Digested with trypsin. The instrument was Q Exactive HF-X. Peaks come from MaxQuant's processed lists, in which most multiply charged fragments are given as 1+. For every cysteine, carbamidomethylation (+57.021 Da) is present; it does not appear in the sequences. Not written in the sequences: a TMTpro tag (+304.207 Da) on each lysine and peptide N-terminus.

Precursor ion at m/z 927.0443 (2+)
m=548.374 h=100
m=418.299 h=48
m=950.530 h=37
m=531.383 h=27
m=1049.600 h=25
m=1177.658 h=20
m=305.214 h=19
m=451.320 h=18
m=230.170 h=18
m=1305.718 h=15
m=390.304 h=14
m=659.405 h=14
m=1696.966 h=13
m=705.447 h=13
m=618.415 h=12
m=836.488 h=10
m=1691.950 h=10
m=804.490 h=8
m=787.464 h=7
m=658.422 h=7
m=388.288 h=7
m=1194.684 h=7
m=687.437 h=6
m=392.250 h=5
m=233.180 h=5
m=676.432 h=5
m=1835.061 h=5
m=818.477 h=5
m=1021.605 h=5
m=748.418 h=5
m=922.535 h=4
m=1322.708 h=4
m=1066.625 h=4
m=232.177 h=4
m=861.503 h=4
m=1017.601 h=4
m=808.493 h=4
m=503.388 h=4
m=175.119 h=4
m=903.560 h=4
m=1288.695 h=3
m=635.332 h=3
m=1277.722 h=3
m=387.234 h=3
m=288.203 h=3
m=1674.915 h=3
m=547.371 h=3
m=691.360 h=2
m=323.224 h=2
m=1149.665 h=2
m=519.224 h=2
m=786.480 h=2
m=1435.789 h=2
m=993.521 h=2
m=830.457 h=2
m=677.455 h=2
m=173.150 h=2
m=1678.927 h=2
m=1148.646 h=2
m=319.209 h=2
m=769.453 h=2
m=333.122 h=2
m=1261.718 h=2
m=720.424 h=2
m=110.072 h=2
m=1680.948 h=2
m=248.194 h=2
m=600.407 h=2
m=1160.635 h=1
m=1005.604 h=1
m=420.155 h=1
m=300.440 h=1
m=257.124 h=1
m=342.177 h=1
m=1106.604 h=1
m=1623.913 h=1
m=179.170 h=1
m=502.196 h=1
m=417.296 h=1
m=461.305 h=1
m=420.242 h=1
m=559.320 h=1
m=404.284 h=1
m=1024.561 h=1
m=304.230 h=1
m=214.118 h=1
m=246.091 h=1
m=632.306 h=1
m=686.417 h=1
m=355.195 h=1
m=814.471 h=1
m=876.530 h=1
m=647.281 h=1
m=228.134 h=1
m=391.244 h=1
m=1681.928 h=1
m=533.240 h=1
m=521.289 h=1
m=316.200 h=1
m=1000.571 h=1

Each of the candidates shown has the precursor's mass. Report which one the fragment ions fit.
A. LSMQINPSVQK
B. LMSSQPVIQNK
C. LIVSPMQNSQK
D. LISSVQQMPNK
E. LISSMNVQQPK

Best fit: E
The b and y ions that match come to 3 for A, 3 for B, 5 for C, 8 for D and 18 for E.

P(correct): 0.99
Assigned peaks: 548.374 (y2) | 418.299 (b1) | 950.530 (b6) | 531.383 (b2) | 1049.600 (b7) | 1177.658 (b8) | 305.214 (whole tag) | 451.320 (y1) | 1305.718 (b9) | 390.304 (a1) | 659.405 (y3-NH3) | 705.447 (b4) | 618.415 (b3) | 836.488 (b5) | 804.490 (y4) | 787.464 (y4-NH3) | 658.422 (y3-H2O) | 687.437 (b4-H2O) | 676.432 (y3) | 818.477 (b5-H2O) | 1021.605 (a7) | 922.535 (a6) | 1322.708 (y9) | 1017.601 (y6) | 808.493 (a5) | 503.388 (a2) | 903.560 (y5) | 1288.695 (b9-NH3) | 1277.722 (a9) | 1149.665 (a8) | 786.480 (y4-H2O) | 1435.789 (y10) | 677.455 (a4) | 1148.646 (y7) | 333.122 (int. SMN) | 600.407 (b3-H2O) | 1160.635 (b8-NH3) | 420.155 (int. SSMN) | 257.124 (int. QQ) | 342.177 (int. NVQ) | 214.118 (int. NV) | 246.091 (int. MN) | 228.134 (int. VQ) | 1000.571 (y6-NH3)